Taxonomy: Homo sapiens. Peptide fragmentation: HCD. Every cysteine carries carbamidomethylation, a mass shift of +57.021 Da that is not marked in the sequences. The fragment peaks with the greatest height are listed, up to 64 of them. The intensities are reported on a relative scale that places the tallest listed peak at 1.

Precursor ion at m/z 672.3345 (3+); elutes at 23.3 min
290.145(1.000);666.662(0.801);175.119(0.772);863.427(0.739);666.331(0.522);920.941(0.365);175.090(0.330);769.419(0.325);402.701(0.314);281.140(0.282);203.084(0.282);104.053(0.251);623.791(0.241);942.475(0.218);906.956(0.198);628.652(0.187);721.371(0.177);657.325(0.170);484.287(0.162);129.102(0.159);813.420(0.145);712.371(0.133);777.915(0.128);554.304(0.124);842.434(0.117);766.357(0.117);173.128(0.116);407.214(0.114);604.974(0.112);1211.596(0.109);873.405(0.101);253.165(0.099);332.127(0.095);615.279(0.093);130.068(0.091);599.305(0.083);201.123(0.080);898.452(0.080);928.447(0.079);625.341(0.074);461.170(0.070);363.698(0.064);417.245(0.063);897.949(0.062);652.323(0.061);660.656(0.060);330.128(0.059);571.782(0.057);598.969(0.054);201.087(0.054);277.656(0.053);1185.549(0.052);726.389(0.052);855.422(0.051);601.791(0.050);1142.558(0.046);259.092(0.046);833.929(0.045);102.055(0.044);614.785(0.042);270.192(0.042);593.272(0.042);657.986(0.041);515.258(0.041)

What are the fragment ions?
* 175.12 = y1
* 417.25 = y3
* 554.30 = y4
* 277.66 = y4^2
* 625.34 = y5
* 712.37 = y6
* 813.42 = y7
* 407.21 = y7^2
* 928.45 = y8
* 1185.55 = y10
* 593.27 = y10^2
* 657.33 = y11^2
* 721.37 = y12^2
* 777.92 = y13^2
* 842.43 = y14^2
* 906.96 = y15^2
* 604.97 = y15^3
* 942.48 = y16^2
* 628.65 = y16^3
* 203.08 = b2
* 332.13 = b3
* 461.17 = b4
* 601.79 = b10^2
* 920.94 = b16^2
* 833.93 = y14-NH3^2
* 897.95 = y15-H2O^2
* 175.09 = a2
* 666.33 = precursor-H2O^3
* 666.66 = precursor-NH3^3
* 201.09 = internal AE
* 259.09 = internal EE
* 330.13 = internal AEE
* 102.06 = E immonium
* 104.05 = M immonium
* 898.45 = y15-H2O^2 iso1

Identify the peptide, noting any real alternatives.
- MAEELKKEQDTSAHLER, near certain, 99%